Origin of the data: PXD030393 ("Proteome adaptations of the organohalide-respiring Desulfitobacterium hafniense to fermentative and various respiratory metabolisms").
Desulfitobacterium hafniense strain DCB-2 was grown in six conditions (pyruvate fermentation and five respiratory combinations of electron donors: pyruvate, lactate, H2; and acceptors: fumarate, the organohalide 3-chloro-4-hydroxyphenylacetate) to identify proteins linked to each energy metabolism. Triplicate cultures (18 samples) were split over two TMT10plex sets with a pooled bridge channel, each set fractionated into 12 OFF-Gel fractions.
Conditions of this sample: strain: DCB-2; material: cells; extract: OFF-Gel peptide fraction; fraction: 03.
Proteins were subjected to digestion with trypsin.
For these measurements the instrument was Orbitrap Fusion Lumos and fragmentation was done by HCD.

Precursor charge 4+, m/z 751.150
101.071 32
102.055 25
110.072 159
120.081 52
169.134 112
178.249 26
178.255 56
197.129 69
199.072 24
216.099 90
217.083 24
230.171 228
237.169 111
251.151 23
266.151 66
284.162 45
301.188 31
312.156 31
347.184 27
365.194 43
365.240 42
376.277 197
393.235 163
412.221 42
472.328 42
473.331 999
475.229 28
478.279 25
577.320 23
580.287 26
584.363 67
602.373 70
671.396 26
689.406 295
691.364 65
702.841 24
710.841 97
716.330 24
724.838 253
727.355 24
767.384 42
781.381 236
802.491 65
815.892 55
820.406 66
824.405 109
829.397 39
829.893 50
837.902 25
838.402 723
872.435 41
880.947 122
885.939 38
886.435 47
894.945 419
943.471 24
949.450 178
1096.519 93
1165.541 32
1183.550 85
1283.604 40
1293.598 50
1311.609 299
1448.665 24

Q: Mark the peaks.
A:
376.28  y1+
473.33  y2+
237.17  y2++
602.37  y3+
689.41  y4+
802.49  y5+
393.24  b1+
577.32  b3+
691.36  b4+
820.41  b5+
949.45  b6+
1096.52  b7+
1183.55  b8+
1311.61  b9+
1448.67  b10+
724.84  b10++
781.38  b11++
838.40  b12++
894.95  b13++
943.47  b14++
584.36  y3-H2O+
671.40  y4-H2O+
1165.54  b8-H2O+
1293.60  b9-H2O+
716.33  b10-NH3++
829.40  b12-H2O++
829.89  b12-NH3++
885.94  b13-H2O++
886.44  b13-NH3++
365.24  a1+
169.13  internal-PV-CO
197.13  internal-PV
199.07  internal-SE-H2O
216.10  internal-SQ
217.08  internal-SE
251.15  internal-HL
266.15  internal-PVS-H2O
284.16  internal-PVS
365.19  internal-HLN
412.22  internal-PVSQ
478.28  internal-HLNI
101.07  Q immonium
102.06  E immonium
110.07  H immonium
120.08  F immonium
230.17  whole tag

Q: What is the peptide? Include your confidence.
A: (tmt)-YPSNEEFSQHLNIPVSQLSEPK(tmt)
Est. probability: 99%

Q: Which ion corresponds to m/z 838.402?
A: m/z 838.402 is b12++: the first 12 residues (YPSNEEFSQHLN), charge 2+.

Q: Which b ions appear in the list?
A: b1, b3, b4, b5, b6, b7, b8, b9, b10, b11, b12, b13 and b14.